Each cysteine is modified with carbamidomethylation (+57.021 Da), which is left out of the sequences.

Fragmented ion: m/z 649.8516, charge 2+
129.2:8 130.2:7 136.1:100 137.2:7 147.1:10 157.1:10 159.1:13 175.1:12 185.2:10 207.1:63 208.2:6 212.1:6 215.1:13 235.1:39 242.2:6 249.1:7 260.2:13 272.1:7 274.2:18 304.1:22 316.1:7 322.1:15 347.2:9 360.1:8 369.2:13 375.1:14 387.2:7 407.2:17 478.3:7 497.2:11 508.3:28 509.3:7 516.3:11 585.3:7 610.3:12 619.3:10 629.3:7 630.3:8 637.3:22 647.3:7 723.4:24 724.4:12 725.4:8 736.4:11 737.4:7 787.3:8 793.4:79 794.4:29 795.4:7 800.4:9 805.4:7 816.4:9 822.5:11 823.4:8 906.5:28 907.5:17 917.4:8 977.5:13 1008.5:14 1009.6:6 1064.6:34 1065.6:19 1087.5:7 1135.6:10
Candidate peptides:
1. YASALGVETFLK (confidence 0.99)
Mods: none
Formula: C61H95N13O18
Error: -2.4 ppm
Bonds covered: 11 of 11
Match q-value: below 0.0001
From protein: Histidinol dehydrogenase (hisD, Q110G8)
Location: 379-390
Order taken from the database: none
Peaks accounted for:
y1+: 147.1
y2+: 260.2
y3+: 407.2
y4+: 508.3
y5+: 637.3
y6+: 736.4
y6++: 369.2
y7+: 793.4
y8+: 906.5
y9+: 977.5
y10+: 1064.6
y11+: 1135.6
b2+: 235.1
b3+: 322.1
y2-H2O+: 242.2
y5-H2O+: 619.3
b3-H2O+: 304.1
b4-H2O+: 375.1
a2+: 207.1
a5+: 478.3
y4+ M+1: 509.3
y6+ M+1: 737.4
y7+ M+1: 794.4
y8+ M+1: 907.5
y10+ M+1: 1065.6

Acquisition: The sample was obtained from Trichodesmium erythraeum IMS101. Proteins extracted, embedded in polyacrylamide tube gel, reduced, alkylated, trypsin digested, peptides extracted; label-free LC-MS/MS on Orbitrap Fusion. Sample conditions: strain: IMS101. Digestion was done with trypsin. These spectra were measured on Orbitrap Fusion. Low-resolution MS/MS; allow 0.5 m/z on fragment masses.